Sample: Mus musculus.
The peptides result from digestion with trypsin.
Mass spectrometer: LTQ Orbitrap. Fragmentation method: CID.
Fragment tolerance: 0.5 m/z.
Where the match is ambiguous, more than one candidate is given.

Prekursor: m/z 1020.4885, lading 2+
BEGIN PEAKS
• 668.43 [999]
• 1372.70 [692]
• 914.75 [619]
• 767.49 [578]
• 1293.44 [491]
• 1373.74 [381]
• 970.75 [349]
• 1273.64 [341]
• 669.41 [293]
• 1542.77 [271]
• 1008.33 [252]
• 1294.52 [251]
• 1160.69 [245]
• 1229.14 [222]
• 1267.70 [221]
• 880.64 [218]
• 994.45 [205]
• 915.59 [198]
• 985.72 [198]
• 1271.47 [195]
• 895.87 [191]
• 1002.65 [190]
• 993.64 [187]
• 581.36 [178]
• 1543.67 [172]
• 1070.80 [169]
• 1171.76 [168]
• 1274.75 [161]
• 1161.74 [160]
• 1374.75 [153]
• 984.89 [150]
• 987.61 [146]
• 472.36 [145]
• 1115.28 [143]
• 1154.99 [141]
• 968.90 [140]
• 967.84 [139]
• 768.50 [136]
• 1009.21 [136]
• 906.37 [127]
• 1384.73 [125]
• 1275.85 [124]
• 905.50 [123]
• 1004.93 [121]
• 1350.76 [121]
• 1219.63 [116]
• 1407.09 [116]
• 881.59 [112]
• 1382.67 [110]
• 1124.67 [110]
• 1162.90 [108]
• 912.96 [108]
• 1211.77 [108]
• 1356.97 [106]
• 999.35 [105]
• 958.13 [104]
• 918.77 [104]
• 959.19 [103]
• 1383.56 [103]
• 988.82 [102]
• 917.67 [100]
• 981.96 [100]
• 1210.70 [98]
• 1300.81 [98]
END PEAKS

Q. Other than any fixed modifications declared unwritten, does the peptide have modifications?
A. Yes, it bears carbamidomethylation on C5 and carbamidomethylation on C9.

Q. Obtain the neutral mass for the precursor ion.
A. A neutral mass of 2038.962 Da follows from (m/z − 1.00728) × 2.

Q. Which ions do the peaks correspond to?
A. y5 = 581.36, y6 = 668.43, y7 = 767.49, y8 = 880.64, y9 = 993.64, y11 = 1210.70, y12 = 1267.70, y13 = 1382.67, y14 = 1542.77, y16++ = 914.75, b10 = 1160.69, b11 = 1273.64, b12 = 1372.70, y6 M+1 = 669.41, y7 M+1 = 768.50, y8 M+1 = 881.59, b10 M+1 = 1161.74, b11 M+1 = 1274.75, b12 M+1 = 1373.74, y13 M+1 = 1383.56, y14 M+1 = 1543.67

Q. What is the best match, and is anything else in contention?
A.
1. IVWVC[Carbamidomethyl]DGGC[Carbamidomethyl]LLVSGFDSR, probability 99%

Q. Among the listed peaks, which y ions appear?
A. y5, y6, y7, y8, y9, y11, y12, y13, y14 and y16.

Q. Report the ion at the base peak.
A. m/z 668.43 represents y6, namely the last 6 residues (SGFDSR), charge 1+.